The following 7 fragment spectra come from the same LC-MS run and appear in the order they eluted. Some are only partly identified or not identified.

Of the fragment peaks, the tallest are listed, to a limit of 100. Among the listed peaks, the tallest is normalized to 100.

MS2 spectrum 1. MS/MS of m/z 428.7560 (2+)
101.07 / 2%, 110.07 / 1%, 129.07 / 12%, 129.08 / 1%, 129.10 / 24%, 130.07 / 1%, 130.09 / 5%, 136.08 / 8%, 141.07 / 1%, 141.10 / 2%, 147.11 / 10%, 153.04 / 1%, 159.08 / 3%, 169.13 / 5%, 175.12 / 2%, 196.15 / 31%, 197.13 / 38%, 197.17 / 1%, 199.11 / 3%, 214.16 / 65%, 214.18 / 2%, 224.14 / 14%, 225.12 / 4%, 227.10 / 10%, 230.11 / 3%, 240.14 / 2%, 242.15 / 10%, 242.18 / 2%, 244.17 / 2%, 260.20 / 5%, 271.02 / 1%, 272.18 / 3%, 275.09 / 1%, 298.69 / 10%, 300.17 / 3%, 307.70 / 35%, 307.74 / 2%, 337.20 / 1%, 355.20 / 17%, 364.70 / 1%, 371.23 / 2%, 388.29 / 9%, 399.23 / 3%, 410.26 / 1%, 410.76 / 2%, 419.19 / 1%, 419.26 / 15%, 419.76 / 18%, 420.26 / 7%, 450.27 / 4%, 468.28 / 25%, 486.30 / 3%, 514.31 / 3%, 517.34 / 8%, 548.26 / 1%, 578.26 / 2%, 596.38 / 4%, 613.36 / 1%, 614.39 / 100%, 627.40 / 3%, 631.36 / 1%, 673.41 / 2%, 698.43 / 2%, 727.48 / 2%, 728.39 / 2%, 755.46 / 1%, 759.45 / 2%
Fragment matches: [(129.10, "y1-H2O"), (147.11, "y1"), (130.09, "y1-NH3"), (514.31, "y4"), (627.40, "y5"), (230.11, "b3"), (159.08, "b2"), (698.43, "y6"), (244.17, "y2"), (141.07, "b2-H2O"), (755.46, "y7")]
Possible sequences:
* TGALNRPK	0.90
Measured neutral mass: 855.497 Da | Order not shown by the fragments: N5-R6

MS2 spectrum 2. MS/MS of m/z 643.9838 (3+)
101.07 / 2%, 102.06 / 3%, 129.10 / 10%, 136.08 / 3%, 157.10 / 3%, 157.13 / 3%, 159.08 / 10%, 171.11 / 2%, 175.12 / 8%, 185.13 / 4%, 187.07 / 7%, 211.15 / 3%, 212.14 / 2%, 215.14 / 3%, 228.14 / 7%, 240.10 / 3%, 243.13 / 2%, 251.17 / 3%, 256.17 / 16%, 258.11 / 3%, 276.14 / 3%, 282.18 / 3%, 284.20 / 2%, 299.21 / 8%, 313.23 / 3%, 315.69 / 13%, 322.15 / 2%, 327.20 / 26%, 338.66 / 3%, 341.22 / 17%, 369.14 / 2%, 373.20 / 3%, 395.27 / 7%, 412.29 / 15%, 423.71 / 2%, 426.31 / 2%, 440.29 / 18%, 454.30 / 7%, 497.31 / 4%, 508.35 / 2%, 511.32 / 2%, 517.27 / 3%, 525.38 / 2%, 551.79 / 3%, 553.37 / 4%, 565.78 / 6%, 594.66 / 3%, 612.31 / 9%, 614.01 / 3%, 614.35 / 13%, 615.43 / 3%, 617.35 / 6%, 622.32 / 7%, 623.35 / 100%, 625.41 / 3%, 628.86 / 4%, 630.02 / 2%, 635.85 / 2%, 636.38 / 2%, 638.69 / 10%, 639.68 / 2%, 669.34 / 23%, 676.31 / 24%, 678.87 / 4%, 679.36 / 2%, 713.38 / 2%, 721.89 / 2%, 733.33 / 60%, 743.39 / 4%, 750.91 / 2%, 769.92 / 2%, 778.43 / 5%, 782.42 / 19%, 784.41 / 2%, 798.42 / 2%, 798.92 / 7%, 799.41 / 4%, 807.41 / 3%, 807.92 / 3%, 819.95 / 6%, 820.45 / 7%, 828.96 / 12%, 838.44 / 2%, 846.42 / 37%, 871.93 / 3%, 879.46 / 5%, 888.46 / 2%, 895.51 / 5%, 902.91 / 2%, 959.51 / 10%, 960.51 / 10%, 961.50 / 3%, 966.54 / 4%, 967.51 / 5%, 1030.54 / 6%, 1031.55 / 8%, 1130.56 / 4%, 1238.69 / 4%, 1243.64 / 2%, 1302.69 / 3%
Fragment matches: [(129.10, "y1-H2O"), (159.08, "a2"), (820.45, "y6-H2O"), (187.07, "b2"), (622.32, "y9^2+"), (798.92, "y12-H2O^2+ 13C"), (565.78, "y8^2+"), (743.39, "y11^2+"), (1130.56, "y8"), (678.87, "y10^2+"), (102.06, "imm(E)"), (136.08, "imm(Y)"), (871.93, "y13^2+"), (807.41, "y12^2+"), (1243.64, "y9"), (838.44, "y6"), (798.42, "y12-H2O^2+"), (101.07, "imm(Q)")]
Possible sequences:
* DAEQEIIYEEYKDRK with an M+1 precursor	0.90
Measured neutral mass: 1928.930 Da (M+1 peak) | Order not shown by the fragments: D1-A2, Y8-E9, E10-K15

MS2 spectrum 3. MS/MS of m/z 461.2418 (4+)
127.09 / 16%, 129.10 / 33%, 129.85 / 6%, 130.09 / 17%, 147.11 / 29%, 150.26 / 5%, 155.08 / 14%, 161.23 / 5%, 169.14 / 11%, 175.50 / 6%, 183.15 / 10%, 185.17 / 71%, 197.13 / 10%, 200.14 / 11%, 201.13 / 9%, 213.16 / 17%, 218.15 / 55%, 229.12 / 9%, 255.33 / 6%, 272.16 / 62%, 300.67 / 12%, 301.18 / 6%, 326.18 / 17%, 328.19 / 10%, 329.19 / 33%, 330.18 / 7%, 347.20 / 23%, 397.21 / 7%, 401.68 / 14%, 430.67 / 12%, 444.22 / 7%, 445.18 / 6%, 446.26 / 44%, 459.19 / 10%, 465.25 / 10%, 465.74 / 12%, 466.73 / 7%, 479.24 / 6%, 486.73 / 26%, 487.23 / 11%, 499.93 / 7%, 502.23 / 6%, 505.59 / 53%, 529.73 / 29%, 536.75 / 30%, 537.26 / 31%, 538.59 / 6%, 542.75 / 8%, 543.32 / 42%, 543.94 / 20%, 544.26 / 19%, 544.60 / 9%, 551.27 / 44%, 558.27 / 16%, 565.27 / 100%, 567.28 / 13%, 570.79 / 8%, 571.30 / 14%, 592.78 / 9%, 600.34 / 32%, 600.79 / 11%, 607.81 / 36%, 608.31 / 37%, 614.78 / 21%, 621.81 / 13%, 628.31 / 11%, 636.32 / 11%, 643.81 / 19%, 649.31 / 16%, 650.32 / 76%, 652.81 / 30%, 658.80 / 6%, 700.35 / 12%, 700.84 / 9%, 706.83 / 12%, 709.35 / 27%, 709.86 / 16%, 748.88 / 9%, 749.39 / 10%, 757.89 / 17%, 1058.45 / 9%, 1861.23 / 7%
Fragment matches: [(185.17, "a2"), (272.16, "y5^2+"), (218.15, "y2"), (446.26, "y4"), (543.32, "y5"), (329.19, "y3-H2O"), (129.10, "y1-H2O"), (600.34, "y6"), (652.81, "y13^2+"), (147.11, "y1"), (709.35, "y14^2+"), (347.20, "y3"), (643.81, "y13-H2O^2+"), (130.09, "y1-NH3"), (757.89, "y15^2+"), (326.18, "int(IDP)"), (213.16, "b2"), (558.27, "y11-H2O^2+"), (567.28, "y11^2+"), (700.35, "y14-H2O^2+"), (300.67, "y6^2+"), (200.14, "y2-H2O"), (749.39, "y15-NH3^2+"), (328.19, "b3"), (700.84, "y14-NH3^2+"), (201.13, "y2-NH3"), (748.88, "y15-H2O^2+"), (397.21, "int(PVEA)")]
Possible sequences:
* VIDPLGNPIDGLGPVEAK, carrying a calcium ion in place of two protons (+37.947 Da) at an undetermined site	0.90
Measured neutral mass: 1840.938 Da

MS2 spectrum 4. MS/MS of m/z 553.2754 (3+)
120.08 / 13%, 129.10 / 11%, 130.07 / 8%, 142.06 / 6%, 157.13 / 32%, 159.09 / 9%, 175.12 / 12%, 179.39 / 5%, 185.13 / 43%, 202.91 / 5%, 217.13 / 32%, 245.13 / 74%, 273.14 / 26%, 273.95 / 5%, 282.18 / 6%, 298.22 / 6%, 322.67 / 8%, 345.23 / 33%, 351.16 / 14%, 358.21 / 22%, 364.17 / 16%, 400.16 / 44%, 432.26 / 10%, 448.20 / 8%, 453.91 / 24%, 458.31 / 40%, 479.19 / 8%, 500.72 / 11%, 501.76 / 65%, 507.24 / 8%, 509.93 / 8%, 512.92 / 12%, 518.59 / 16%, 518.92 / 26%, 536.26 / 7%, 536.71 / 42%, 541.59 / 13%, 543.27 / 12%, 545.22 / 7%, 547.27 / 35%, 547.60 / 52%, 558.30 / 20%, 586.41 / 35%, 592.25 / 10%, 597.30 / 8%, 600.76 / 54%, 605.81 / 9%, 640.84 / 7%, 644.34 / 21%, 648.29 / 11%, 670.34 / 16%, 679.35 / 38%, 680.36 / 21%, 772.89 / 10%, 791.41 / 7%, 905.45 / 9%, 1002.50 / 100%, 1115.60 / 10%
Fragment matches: [(600.76, "b10^2+"), (547.60, "prec-NH3^3+"), (458.31, "y4"), (679.35, "y12^2+"), (547.27, "b4"), (586.41, "y5"), (345.23, "y3"), (273.14, "a2"), (670.34, "y12-H2O^2+"), (120.08, "imm(F)"), (175.12, "y1"), (648.29, "b11-H2O^2+"), (159.09, "imm(W)"), (605.81, "y11^2+"), (448.20, "b3"), (597.30, "y11-NH3^2+")]
Possible sequences:
* NWFVVDASDKILGR with a calcium ion in place of two protons (+37.947 Da) (unlocalised)	0.90
Measured neutral mass: 1656.804 Da

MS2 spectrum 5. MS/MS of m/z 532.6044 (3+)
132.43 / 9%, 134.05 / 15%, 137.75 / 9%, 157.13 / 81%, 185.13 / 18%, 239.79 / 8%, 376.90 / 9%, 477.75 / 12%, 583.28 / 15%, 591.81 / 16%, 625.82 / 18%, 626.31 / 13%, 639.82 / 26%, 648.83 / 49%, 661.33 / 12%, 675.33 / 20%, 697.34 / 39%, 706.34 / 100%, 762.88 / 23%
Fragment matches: [(706.34, "y12^2+"), (157.13, "a2"), (648.83, "y11^2+"), (697.34, "y12-H2O^2+"), (639.82, "y11-H2O^2+"), (762.88, "y13^2+"), (185.13, "b2"), (591.81, "y10^2+"), (134.05, "y1"), (477.75, "y8^2+")]
Possible sequences:
* ALDNLDVLKEVTID plus a calcium ion in place of two protons (+37.947 Da), site not determined	0.90
Measured neutral mass: 1594.791 Da

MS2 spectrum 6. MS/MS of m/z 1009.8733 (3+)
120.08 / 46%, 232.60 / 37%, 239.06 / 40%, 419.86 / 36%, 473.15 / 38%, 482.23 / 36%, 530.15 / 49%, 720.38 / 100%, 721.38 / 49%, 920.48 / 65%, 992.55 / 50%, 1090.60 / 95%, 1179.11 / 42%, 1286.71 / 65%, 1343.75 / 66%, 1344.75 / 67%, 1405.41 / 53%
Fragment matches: [(1090.60, "y10"), (1344.75, "y13 13C"), (1343.75, "y13"), (920.48, "y8"), (1286.71, "y12"), (120.08, "imm(F)")]
Possible sequences:
* LATPEEVTAATGAPVGFAGPVGLSLPVYADR with an M+1 precursor	0.60
Measured neutral mass: 3026.598 Da (M+1 peak)

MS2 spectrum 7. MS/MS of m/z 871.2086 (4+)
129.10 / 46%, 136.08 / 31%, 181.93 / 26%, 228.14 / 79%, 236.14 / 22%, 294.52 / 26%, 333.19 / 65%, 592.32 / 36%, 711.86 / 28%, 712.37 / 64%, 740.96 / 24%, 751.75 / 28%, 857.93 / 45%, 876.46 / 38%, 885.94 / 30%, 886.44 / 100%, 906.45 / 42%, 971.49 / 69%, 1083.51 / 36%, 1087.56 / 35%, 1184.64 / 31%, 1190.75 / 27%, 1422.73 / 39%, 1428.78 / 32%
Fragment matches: [(886.44, "y16^2+ 13C"), (228.14, "b2"), (333.19, "y2"), (712.37, "y12^2+ 13C"), (129.10, "y1-H2O"), (1422.73, "y12"), (592.32, "b11^2+"), (1083.51, "y9"), (885.94, "y16^2+"), (711.86, "y12^2+")]
Possible sequences:
* VQITAQEKGDLIMIGIGGFSPLEGFMTKADWK with an M+1 precursor	0.60
Measured neutral mass: 3480.805 Da (M+1 peak)

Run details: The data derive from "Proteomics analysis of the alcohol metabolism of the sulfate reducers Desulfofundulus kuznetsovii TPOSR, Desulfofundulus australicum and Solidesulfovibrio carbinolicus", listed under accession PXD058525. Recorded for this sample: material: cells; genotype: wild type; treatment: electron donor: ethanol; dose: 20 mM; medium: sulfate basal medium with cobalt and vitamin B12; time: mid-exponential phase. Enzymatic digestion was performed using trypsin. MS2 spectra: HCD, acquired on Orbitrap Exploris 480.